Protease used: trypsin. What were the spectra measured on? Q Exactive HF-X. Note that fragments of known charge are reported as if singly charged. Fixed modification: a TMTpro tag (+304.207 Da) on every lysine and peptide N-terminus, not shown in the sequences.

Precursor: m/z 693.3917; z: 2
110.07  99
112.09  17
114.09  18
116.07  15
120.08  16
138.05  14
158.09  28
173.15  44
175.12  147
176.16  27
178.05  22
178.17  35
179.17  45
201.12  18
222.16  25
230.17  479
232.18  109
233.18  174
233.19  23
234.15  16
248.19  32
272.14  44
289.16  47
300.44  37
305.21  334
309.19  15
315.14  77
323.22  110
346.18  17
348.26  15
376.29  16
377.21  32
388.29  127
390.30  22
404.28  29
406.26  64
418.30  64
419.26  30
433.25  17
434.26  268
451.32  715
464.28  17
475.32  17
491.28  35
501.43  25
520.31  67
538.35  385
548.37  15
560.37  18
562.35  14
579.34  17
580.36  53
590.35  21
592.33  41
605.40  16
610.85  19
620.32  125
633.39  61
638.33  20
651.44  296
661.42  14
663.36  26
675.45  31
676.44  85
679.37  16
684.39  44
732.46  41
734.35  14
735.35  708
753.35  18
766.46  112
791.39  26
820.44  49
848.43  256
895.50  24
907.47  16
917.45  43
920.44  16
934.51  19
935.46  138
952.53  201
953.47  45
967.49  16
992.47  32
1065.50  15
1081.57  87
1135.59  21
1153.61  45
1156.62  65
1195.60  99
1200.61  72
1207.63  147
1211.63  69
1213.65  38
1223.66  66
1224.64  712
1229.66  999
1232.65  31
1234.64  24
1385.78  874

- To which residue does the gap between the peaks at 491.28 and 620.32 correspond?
  Observed difference: 129.04. Matching residue: glutamate (E). Residue mass: 129.04.

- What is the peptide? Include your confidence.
  #1 EGEDLSK (near certain, 99%)

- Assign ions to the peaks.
  451.32 y1; 538.35 y2; 651.44 y3; 766.46 y4; 895.50 y5; 952.53 y6; 434.26 b1; 491.28 b2; 620.32 b3; 735.35 b4; 848.43 b5; 935.46 b6; 934.51 y6-H2O; 917.45 b6-H2O; 406.26 a1; 592.33 a3; 820.44 a5; 907.47 a6; 684.39 prec-H2O++; 1385.78 prec; 305.21 whole tag

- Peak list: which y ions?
  y1, y2, y3, y4, y5 and y6.

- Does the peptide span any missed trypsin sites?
  Missed sites: 0.

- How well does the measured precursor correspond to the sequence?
  The calculated m/z is 693.3920, so the error is -0.5 ppm.

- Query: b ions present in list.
  b1, b2, b3, b4, b5 and b6.